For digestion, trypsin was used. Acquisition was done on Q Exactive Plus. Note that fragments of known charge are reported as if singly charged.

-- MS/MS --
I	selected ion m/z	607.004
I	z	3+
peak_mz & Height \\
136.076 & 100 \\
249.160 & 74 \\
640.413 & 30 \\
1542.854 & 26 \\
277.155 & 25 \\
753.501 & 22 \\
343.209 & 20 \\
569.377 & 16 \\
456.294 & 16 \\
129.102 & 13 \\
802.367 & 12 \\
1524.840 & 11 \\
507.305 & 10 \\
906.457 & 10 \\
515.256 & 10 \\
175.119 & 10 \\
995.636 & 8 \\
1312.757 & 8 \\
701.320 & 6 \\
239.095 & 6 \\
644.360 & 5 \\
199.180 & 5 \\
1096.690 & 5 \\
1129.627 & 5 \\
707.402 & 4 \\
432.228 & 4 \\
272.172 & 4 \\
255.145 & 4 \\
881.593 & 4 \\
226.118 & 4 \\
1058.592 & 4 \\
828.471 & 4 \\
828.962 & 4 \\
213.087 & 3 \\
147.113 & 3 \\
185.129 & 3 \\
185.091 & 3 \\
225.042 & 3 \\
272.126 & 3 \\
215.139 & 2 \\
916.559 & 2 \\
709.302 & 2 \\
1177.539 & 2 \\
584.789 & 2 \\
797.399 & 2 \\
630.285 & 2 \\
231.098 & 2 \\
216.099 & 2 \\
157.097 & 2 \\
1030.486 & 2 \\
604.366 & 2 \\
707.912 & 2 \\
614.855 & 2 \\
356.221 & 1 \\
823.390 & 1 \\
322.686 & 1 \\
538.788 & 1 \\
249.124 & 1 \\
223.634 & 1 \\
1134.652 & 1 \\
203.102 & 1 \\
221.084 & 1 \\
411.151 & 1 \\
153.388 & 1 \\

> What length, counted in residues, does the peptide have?
It has 16 residues.

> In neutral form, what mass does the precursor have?
Neutral mass: 1817.990 Da; formula: (m/z − 1.00728) × 3.

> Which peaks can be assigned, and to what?
175.119 → y(1) +R
272.172 → y(2) +P
343.209 → y(3) +A
456.294 → y(4) +I
569.377 → y(5) +L
640.413 → y(6) +A
753.501 → y(7) +L
881.593 → y(8) +K
995.636 → y(9) +N
1096.690 → y(10) +T
1312.757 → y(12) +SE
707.402 → y(13)++ +T
1542.854 → y(14) +E
828.471 → y(15)++ +L
277.155 → b(2) +YL
255.145 → y(2)-NH3
604.366 → y(11)-H2O++
1524.840 → y(14)-H2O
249.160 → a(2)
185.129 → int. LA
203.102 → int. ET-CO
213.087 → int. ET-H2O
216.099 → int. TN
231.098 → int. ET
136.076 → immonium Y

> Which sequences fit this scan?
YLETSETNKLALIAPR
P(correct): 0.99

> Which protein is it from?
Aspartate carbamoyltransferase regulatory chain (pyrI, A0A060HMZ9), residues 66 to 81.

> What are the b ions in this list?
b2.

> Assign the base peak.
m/z 136.076 corresponds to immonium Y, i.e. the immonium ion of tyrosine.

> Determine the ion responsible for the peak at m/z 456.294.
Assignment for m/z 456.294: y(4), i.e. the last 4 residues (IAPR), charge 1+.